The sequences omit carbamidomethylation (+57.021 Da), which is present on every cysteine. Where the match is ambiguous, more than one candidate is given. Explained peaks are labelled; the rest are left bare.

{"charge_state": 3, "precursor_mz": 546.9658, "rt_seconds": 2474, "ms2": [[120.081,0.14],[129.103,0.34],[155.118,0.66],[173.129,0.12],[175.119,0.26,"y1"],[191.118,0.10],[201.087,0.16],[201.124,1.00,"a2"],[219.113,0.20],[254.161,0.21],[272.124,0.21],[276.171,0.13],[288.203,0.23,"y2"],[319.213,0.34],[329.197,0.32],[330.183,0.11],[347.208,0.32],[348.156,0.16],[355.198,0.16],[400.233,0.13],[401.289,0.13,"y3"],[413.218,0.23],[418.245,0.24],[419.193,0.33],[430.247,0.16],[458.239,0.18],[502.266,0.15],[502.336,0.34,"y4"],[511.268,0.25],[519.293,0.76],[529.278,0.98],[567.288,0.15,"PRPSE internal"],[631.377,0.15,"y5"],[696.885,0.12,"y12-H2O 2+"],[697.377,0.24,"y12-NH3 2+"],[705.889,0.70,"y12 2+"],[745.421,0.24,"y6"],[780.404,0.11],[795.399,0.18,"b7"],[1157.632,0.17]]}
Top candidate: DLPRPSEVNETILR
Probability: 0.99
Alternatives: n/a
Mods: none | Chemical formula: C70H119N21O24 | Theoretical neutral mass: 1637.8737 Da | Explained intensity: 33% | Cleavages seen: 8 of 13 | Organism: Homo sapiens

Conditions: Taxonomy: Homo sapiens. The protease here was trypsin. The fragmentation method was HCD.